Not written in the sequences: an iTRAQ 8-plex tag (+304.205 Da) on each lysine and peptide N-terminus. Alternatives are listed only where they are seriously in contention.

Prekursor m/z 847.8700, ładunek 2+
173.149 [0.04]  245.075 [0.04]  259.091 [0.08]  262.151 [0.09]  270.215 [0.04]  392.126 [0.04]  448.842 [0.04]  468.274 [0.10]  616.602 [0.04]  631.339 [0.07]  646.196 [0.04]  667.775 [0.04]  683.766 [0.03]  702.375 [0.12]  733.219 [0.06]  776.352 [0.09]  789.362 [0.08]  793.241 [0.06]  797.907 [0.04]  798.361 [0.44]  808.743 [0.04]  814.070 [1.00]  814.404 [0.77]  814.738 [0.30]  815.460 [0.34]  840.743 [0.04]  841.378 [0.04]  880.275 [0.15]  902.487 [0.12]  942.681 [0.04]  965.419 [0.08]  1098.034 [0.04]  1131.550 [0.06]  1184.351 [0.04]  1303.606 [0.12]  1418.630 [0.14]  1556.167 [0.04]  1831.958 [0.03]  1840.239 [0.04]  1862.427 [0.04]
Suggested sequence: YYAISGGDGDDEE (99%)
Mods: only the fixed ones
Elemental formula: C65[13C]7H103N16[15N]O30
Calculated monoisotopic mass: 1693.7262 Da
Mass error: -0.4 ppm
Intensity explained: 28%
Bond coverage: 8 of 12
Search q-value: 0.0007
Protein match: Large ribosomal subunit protein eL22 (PTTT1_LOCUS20354, A0A8J9S5Z7)
Precursor neutral mass: 1693.725 Da
Stretches of unproven order: G6-D8, G9-D10
Matched peaks:
173.149 [0.04](none)  245.075 [0.04](none)  259.091 [0.08](y2-H2O)  262.151 [0.09](none)  270.215 [0.04](none)  392.126 [0.04](y3)  448.842 [0.04](none)  468.274 [0.10](b1)  616.602 [0.04](none)  631.339 [0.07](b2)  646.196 [0.04](none)  667.775 [0.04](none)  683.766 [0.03](none)  702.375 [0.12](b3)  733.219 [0.06](none)  776.352 [0.09](none)  789.362 [0.08](none)  793.241 [0.06](y8)  797.907 [0.04](none)  798.361 [0.44](none)  808.743 [0.04](none)  814.070 [1.00](none)  814.404 [0.77](none)  814.738 [0.30](none)  815.460 [0.34](b4)  840.743 [0.04](none)  841.378 [0.04](none)  880.275 [0.15](y9)  902.487 [0.12](b5)  942.681 [0.04](none)  965.419 [0.08](none)  1098.034 [0.04](none)  1131.550 [0.06](b8)  1184.351 [0.04](none)  1303.606 [0.12](b10)  1418.630 [0.14](b11)  1556.167 [0.04](none)  1831.958 [0.03](none)  1840.239 [0.04](none)  1862.427 [0.04](none)

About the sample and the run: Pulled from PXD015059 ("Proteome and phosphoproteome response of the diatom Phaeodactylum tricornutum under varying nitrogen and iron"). Species: Phaeodactylum tricornutum. Sample details: material: cells. Proteins were cut into peptides with trypsin. Instrument: LTQ Orbitrap Velos.